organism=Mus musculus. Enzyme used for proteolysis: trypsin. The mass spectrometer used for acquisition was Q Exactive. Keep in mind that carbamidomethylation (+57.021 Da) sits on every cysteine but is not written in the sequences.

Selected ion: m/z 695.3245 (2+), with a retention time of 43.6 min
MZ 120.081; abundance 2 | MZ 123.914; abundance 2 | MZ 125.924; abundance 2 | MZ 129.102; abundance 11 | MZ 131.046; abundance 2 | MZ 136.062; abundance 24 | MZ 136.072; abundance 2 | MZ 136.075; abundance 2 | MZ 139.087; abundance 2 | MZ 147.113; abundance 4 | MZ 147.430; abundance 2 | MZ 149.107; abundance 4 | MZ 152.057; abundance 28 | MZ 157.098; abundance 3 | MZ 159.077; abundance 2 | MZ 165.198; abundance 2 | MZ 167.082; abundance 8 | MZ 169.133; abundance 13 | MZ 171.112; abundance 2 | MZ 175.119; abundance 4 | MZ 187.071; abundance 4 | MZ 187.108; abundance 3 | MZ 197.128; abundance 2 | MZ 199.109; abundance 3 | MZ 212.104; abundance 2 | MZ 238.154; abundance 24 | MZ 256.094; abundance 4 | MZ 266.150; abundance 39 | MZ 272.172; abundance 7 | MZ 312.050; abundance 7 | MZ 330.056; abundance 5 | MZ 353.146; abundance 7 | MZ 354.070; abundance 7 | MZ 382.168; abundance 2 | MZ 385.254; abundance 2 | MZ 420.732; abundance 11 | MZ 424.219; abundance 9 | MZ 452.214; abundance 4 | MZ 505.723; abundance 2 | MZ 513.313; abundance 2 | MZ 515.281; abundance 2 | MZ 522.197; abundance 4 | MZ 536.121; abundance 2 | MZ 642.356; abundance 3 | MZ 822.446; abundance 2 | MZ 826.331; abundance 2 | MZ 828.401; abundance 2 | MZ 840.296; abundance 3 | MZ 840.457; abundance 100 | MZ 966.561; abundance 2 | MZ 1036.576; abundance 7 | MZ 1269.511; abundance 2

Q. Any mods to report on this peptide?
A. Affirmative: phosphorylation on S3.

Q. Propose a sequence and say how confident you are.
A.
#1 ADS(+79.97)PVPTEQLPR	high, 99%

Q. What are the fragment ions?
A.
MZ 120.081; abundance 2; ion ? | MZ 123.914; abundance 2; ion ? | MZ 125.924; abundance 2; ion ? | MZ 129.102; abundance 11; ion ? | MZ 131.046; abundance 2; ion ? | MZ 136.062; abundance 24; ion ? | MZ 136.072; abundance 2; ion ? | MZ 136.075; abundance 2; ion ? | MZ 139.087; abundance 2; ion ? | MZ 147.113; abundance 4; ion ? | MZ 147.430; abundance 2; ion ? | MZ 149.107; abundance 4; ion ? | MZ 152.057; abundance 28; ion ? | MZ 157.098; abundance 3; ion ? | MZ 159.077; abundance 2; ion a2 | MZ 165.198; abundance 2; ion ? | MZ 167.082; abundance 8; ion ? | MZ 169.133; abundance 13; ion PV-28 internal | MZ 171.112; abundance 2; ion PT-28 internal | MZ 175.119; abundance 4; ion y1 | MZ 187.071; abundance 4; ion b2 | MZ 187.108; abundance 3; ion ? | MZ 197.128; abundance 2; ion PV internal | MZ 199.109; abundance 3; ion PT internal | MZ 212.104; abundance 2; ion ? | MZ 238.154; abundance 24; ion ? | MZ 256.094; abundance 4; ion b3-98 | MZ 266.150; abundance 39; ion ? | MZ 272.172; abundance 7; ion y2 | MZ 312.050; abundance 7; ion ? | MZ 330.056; abundance 5; ion ? | MZ 353.146; abundance 7; ion b4-98 | MZ 354.070; abundance 7; ion b3 | MZ 382.168; abundance 2; ion ? | MZ 385.254; abundance 2; ion y3 | MZ 420.732; abundance 11; ion y7^2 | MZ 424.219; abundance 9; ion ? | MZ 452.214; abundance 4; ion b5-98 | MZ 505.723; abundance 2; ion ? | MZ 513.313; abundance 2; ion y4 | MZ 515.281; abundance 2; ion ? | MZ 522.197; abundance 4; ion ? | MZ 536.121; abundance 2; ion ? | MZ 642.356; abundance 3; ion y5 | MZ 822.446; abundance 2; ion y7-18 | MZ 826.331; abundance 2; ion ? | MZ 828.401; abundance 2; ion ? | MZ 840.296; abundance 3; ion ? | MZ 840.457; abundance 100; ion y7 | MZ 966.561; abundance 2; ion ? | MZ 1036.576; abundance 7; ion y9 | MZ 1269.511; abundance 2; ion ?

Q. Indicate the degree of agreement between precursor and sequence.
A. theoretical_mz=695.3241; error=+0.5 ppm.

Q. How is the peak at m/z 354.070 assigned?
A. m/z 354.070 is labelled b3, which refers to the first 3 residues (ADS), charge 1+.

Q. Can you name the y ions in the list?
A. y1, y2, y3, y4, y5, y7 and y9.

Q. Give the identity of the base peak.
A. The ion at m/z 840.457 is y7, corresponding to the last 7 residues (PTEQLPR), charge 1+.